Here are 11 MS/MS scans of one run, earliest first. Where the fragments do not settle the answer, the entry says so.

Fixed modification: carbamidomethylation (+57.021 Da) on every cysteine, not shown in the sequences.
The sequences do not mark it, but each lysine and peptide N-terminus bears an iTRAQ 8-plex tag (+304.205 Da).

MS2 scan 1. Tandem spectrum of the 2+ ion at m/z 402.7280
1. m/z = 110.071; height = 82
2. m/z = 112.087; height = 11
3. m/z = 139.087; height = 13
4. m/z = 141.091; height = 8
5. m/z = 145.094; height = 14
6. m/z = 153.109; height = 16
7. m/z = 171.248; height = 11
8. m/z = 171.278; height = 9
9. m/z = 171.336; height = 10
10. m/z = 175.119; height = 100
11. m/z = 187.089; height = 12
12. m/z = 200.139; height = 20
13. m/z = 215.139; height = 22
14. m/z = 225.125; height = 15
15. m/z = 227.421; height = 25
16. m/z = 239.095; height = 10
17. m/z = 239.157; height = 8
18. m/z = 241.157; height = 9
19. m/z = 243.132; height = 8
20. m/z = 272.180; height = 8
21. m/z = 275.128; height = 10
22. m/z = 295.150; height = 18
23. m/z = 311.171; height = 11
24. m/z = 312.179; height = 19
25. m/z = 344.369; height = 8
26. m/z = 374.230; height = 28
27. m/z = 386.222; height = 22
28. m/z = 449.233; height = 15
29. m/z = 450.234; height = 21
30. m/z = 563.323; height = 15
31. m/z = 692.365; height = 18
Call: unassigned

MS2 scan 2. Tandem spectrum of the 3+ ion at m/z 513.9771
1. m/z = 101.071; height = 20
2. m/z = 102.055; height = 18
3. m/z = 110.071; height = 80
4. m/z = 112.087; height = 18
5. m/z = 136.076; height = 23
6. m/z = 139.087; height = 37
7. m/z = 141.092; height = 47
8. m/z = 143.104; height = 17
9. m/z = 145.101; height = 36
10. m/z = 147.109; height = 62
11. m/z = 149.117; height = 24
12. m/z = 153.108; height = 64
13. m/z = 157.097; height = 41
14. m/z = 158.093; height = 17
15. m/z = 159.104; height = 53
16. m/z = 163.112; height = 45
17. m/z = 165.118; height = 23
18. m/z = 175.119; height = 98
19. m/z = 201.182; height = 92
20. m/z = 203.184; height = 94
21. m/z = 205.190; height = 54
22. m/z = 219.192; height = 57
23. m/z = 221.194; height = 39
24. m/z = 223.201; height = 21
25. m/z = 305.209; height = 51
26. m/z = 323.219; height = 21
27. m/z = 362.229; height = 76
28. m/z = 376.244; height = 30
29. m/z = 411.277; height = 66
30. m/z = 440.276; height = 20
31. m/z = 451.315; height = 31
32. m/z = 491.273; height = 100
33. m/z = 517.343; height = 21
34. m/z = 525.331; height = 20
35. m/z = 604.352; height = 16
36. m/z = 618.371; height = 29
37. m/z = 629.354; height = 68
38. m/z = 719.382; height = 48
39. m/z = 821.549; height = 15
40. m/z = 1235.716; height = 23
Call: ADIDLTKR
Estimated confidence: about even, 55%
Close rivals: ADLDITKR (less likely, 10%)
Mass alone cannot separate the I and L versions.
Fragment assignments (best match): 112.087 [immonium R-NH3] | 158.093 [y1-NH3] | 175.119 [y1] | 305.209 [tag ion] | 376.244 [b1] | 411.277 [y4^2] | 491.273 [b2] | 525.331 [y6^2] | 604.352 [b3] | 719.382 [b4] | 821.549 [y4]

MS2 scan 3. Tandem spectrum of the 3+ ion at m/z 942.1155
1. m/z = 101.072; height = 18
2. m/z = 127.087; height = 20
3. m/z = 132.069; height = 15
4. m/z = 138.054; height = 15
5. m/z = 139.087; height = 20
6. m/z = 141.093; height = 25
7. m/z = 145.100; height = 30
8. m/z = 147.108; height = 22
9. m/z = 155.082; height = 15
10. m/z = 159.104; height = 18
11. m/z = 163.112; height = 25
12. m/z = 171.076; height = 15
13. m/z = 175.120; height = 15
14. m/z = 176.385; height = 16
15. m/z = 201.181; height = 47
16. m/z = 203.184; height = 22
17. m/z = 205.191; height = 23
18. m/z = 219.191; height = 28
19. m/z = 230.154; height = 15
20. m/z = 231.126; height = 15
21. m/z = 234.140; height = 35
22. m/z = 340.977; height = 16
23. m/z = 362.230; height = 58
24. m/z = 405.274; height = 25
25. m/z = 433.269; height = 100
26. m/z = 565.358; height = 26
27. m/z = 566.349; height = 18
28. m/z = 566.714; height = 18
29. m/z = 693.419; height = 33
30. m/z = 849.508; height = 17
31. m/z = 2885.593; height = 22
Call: no confident match

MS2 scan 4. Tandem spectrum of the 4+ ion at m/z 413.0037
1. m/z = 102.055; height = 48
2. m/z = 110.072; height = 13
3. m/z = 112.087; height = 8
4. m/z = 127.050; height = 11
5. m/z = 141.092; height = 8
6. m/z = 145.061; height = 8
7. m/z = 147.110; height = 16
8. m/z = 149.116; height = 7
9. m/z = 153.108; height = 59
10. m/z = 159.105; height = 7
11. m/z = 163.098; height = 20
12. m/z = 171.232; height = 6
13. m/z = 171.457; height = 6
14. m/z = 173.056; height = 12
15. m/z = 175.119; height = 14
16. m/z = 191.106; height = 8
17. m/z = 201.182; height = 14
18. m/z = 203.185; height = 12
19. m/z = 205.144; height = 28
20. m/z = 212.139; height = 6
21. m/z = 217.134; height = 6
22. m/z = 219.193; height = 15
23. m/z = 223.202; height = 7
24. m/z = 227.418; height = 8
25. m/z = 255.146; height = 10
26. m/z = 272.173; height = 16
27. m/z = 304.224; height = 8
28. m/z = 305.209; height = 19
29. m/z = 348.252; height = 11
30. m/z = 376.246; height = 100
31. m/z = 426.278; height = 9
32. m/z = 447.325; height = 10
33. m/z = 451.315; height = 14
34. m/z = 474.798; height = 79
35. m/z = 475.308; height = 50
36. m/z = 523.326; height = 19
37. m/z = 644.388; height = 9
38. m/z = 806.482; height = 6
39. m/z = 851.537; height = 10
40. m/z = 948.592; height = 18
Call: AVEPPFKPR
Estimated confidence: almost certain, 98%
Close rivals: nothing close
Fragment assignments: 102.055 [immonium E] | 112.087 [immonium R-NH3] | 175.119 [y1] | 255.146 [y2-NH3] | 272.173 [y2] | 305.209 [tag ion] | 348.252 [a1] | 376.246 [b1] | 426.278 [y4^2] | 447.325 [a2] | 474.798 [y5^2] | 523.326 [y6^2] | 851.537 [y4] | 948.592 [y5]

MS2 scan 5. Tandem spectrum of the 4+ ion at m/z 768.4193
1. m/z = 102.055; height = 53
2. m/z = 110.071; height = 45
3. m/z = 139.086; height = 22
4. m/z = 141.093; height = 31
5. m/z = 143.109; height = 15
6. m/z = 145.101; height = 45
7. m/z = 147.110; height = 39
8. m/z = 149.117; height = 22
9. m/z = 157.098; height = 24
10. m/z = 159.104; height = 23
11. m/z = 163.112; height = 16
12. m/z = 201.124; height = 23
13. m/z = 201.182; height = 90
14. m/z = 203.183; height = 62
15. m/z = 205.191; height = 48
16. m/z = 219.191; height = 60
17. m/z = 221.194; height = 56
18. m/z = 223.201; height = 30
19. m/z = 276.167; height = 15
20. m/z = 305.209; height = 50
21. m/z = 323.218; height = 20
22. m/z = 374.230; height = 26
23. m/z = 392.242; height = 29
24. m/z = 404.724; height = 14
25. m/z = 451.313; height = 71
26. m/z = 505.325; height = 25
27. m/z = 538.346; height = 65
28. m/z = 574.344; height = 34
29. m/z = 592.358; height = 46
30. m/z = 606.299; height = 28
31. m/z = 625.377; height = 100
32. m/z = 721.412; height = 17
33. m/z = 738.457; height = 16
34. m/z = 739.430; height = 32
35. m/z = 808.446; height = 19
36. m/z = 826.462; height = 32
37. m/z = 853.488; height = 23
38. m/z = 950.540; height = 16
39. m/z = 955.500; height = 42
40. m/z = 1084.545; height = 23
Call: SLSFSEESPSKETSLDISSK
Estimated confidence: almost certain, 99%
Close rivals: nothing close
Fragment assignments: 102.055 [immonium E] | 201.124 [int LS] | 305.209 [tag ion] | 392.242 [b1] | 451.313 [y1] | 505.325 [b2] | 538.346 [y2] | 574.344 [b3-H2O] | 592.358 [b3] | 625.377 [y3] | 721.412 [b4-H2O] | 738.457 [y4] | 739.430 [b4] | 808.446 [b5-H2O] | 826.462 [b5] | 853.488 [y5] | 950.540 [y12^2] | 955.500 [b6] | 1084.545 [b7]

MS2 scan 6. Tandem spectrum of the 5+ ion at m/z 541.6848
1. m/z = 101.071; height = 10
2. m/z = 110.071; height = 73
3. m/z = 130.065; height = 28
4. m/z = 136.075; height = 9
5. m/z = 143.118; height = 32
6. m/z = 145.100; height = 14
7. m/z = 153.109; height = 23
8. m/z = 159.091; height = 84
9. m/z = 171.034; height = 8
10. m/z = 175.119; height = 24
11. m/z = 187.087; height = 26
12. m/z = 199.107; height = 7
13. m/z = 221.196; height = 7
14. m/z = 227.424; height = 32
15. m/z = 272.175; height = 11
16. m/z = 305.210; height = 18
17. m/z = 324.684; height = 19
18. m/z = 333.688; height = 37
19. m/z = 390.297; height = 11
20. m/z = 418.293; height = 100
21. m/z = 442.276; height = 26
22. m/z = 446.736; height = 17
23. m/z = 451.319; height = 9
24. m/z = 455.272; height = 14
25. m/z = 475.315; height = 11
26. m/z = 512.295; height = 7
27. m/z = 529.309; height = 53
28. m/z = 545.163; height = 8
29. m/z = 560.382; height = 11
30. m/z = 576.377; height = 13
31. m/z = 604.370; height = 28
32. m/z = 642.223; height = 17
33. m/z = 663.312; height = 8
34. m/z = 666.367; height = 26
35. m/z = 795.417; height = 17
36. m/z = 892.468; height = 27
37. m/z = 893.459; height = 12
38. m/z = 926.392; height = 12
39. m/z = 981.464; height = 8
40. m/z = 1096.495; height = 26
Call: LWIGLQRPPGCDDPEHSGPLR
Estimated confidence: highly likely, 90%
Close rivals: nothing close
Fragment assignments: 101.071 [immonium Q] | 110.071 [immonium H] | 159.091 [immonium W] | 175.119 [y1] | 305.210 [tag ion] | 324.684 [y6-H2O^2] | 333.688 [y6^2] | 390.297 [a1] | 418.293 [b1] | 442.276 [y4] | 446.736 [y8^2] | 455.272 [int GLQR] | 529.309 [y5] | 545.163 [int PGCDD] | 576.377 [a2] | 604.370 [b2] | 642.223 [int PPGCDD] | 663.312 [y18^3] | 666.367 [y6] | 795.417 [y7] | 892.468 [y8]

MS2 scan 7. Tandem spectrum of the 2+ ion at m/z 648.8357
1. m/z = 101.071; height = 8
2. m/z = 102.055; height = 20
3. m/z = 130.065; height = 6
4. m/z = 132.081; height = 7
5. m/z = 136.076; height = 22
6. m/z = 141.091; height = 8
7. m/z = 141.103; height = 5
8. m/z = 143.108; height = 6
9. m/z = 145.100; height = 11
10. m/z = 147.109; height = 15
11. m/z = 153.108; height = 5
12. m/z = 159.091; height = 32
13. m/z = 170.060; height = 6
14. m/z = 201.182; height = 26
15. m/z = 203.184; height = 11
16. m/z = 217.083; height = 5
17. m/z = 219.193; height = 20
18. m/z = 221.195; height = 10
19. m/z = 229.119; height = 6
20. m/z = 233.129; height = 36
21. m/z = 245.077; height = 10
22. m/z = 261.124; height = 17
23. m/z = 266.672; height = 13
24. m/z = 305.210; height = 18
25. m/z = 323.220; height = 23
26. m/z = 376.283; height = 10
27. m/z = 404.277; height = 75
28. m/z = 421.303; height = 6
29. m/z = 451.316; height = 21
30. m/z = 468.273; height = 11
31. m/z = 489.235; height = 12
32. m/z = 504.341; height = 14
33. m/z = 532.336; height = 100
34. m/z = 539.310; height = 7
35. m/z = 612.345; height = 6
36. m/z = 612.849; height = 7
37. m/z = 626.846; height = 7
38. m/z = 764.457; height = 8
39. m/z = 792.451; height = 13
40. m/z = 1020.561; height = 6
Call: not identified

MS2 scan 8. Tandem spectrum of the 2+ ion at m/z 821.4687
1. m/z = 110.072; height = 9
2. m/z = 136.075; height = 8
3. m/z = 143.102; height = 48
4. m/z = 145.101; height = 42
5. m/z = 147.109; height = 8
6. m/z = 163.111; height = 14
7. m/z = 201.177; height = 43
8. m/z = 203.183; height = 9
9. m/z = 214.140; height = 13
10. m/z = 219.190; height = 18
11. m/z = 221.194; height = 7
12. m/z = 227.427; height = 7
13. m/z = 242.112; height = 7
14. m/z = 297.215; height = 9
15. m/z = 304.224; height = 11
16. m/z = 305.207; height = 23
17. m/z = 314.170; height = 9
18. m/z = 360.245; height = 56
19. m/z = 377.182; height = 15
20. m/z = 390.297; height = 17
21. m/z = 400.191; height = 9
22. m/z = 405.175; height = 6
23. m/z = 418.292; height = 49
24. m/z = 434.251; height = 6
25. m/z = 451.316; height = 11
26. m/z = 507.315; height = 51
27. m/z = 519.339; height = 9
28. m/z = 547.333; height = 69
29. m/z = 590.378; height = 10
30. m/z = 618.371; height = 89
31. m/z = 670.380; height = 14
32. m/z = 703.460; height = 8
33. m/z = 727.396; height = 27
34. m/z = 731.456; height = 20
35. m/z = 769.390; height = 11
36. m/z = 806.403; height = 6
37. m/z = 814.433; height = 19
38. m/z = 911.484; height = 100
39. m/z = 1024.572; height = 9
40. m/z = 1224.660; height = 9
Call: no peptide assigned

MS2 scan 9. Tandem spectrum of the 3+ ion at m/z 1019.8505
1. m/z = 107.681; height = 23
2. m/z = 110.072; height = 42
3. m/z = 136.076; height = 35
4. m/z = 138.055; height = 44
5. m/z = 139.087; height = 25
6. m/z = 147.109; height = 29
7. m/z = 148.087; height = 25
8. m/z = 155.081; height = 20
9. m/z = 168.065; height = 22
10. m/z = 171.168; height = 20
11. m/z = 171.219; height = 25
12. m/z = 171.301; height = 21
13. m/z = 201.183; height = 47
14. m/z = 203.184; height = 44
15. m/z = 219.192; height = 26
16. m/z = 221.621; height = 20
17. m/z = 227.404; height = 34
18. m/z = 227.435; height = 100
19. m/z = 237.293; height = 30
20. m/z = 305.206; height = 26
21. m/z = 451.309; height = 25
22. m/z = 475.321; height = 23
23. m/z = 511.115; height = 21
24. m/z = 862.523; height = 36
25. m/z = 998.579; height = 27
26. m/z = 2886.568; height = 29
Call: unassigned

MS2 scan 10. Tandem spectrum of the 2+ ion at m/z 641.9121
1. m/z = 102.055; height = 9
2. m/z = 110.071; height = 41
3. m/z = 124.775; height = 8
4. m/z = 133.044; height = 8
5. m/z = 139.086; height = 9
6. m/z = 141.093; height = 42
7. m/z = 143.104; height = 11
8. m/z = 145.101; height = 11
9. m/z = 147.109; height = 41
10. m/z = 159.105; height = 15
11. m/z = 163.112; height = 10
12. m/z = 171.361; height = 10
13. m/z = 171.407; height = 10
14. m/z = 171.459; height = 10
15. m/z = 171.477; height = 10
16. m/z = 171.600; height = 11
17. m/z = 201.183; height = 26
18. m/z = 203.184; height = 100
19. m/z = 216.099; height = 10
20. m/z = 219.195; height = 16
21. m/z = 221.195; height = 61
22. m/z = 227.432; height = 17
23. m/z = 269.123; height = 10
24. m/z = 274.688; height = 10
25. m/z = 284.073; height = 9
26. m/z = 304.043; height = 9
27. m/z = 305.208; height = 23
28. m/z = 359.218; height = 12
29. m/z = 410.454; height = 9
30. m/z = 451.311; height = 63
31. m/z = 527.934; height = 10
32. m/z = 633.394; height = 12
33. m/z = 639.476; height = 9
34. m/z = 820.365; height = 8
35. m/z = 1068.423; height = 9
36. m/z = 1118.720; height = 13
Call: no confident match

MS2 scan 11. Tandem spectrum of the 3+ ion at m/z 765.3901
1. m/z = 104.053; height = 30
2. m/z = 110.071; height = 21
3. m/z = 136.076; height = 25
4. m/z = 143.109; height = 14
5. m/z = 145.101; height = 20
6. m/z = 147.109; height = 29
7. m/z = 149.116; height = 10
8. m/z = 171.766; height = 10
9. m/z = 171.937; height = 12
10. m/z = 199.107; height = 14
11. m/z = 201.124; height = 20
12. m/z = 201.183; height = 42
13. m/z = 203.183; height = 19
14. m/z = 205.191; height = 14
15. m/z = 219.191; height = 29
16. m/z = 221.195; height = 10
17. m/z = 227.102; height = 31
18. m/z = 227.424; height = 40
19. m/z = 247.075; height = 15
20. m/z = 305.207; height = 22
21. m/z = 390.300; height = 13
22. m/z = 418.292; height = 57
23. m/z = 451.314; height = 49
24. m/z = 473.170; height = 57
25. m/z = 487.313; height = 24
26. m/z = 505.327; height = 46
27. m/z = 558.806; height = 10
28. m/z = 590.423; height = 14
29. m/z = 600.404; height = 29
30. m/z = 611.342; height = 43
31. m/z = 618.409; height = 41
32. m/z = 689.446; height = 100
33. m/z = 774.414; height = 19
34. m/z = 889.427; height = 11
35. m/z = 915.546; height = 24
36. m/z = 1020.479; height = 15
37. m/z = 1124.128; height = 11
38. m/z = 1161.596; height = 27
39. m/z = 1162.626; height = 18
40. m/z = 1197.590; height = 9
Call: LSIAPEMDIMDYCK
Estimated confidence: almost certain, 99%
Close rivals: nothing close
Protein's organism: Capra hircus
Fragment assignments: 104.053 [immonium M] | 136.076 [immonium Y] | 199.107 [int PE-CO] | 201.124 [int SI] | 227.102 [int PE] | 247.075 [int MD] | 390.300 [a1] | 418.292 [b1] | 451.314 [y1] | 473.170 [int PEMD] | 487.313 [b2-H2O] | 505.327 [b2] | 590.423 [a3] | 600.404 [b3-H2O] | 611.342 [y2] | 618.409 [b3] | 689.446 [b4] | 774.414 [y3] | 889.427 [y4] | 915.546 [b6] | 1020.479 [y5] | 1161.596 [b8]

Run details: The sample was prepared from Capra hircus. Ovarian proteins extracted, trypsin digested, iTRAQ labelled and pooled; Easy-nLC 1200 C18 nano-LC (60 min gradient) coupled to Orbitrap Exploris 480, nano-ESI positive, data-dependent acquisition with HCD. Experimental condition: strain: Anhui white goat; material: ovary; itraq mix: prepubertal and pubertal ovaries. The peptides come from proteins digested with trypsin.